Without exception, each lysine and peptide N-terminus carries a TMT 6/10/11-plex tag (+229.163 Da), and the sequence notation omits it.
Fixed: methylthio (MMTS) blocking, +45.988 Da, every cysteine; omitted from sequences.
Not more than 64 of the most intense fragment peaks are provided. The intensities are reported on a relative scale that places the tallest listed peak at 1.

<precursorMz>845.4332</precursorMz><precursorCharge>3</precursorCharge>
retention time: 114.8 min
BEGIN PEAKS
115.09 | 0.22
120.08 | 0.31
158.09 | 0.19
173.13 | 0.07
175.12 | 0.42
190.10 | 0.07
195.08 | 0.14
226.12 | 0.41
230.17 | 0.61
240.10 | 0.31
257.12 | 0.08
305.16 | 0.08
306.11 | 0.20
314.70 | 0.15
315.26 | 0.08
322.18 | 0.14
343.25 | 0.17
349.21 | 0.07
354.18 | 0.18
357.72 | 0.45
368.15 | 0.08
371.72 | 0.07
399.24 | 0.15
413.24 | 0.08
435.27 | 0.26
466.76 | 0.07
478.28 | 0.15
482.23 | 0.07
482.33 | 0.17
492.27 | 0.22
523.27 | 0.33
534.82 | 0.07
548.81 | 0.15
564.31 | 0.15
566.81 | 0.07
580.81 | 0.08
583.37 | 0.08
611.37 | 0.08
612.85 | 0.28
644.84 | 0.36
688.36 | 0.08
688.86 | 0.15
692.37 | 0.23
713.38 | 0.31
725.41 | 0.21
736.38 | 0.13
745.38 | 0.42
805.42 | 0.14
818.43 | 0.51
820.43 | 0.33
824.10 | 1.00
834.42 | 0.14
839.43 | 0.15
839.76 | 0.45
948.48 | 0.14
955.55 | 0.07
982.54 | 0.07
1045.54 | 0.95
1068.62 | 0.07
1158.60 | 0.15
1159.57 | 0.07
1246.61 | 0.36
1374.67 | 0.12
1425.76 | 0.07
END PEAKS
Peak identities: {"120.08": "imm F", "158.09": "y1-NH3", "175.12": "y1", "226.12": "PQ internal", "230.17": "tag ion", "257.12": "QQ internal", "305.16": "y2-NH3", "314.70": "b3(2+)", "315.26": "a1", "322.18": "y2", "343.25": "b1", "354.18": "PQQ internal", "371.72": "b4(2+)", "435.27": "y3", "482.23": "PQQQ internal", "482.33": "b2-NH3", "523.27": "y8(2+)", "564.31": "y4", "580.81": "b8(2+)", "611.37": "b3-NH3", "644.84": "b9(2+)", "688.36": "b10(2+)", "692.37": "y5", "725.41": "b4-NH3", "736.38": "b11-H2O(2+)", "745.38": "b11(2+)", "820.43": "y6", "824.10": "precursor-CH4SO(3+)", "839.43": "precursor-H2O(3+)", "839.76": "precursor-NH3(3+)", "948.48": "y7", "1045.54": "y8", "1159.57": "y9", "1246.61": "y10", "1374.67": "y11", "1425.76": "b11-CH4SO"}
Proposed peptide: IRENM[Oxidation]ASLQSNPQQQELFR [99%]
PTMs: oxidation on M5
Chemical formula: C104[13C]4H177N32[15N]O35S
Calculated monoisotopic mass: 2533.2910 Da
Bond coverage: 14 of 18
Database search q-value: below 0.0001
Species: Rattus norvegicus
Order not fixed by the main ion series: R2-E3, M5-L8

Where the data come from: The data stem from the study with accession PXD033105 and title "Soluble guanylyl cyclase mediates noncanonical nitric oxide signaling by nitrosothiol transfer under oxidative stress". Species listed for the study: Mus musculus and Rattus norvegicus. Peptides were produced with trypsin as the protease. These spectra were measured on Q Exactive HF.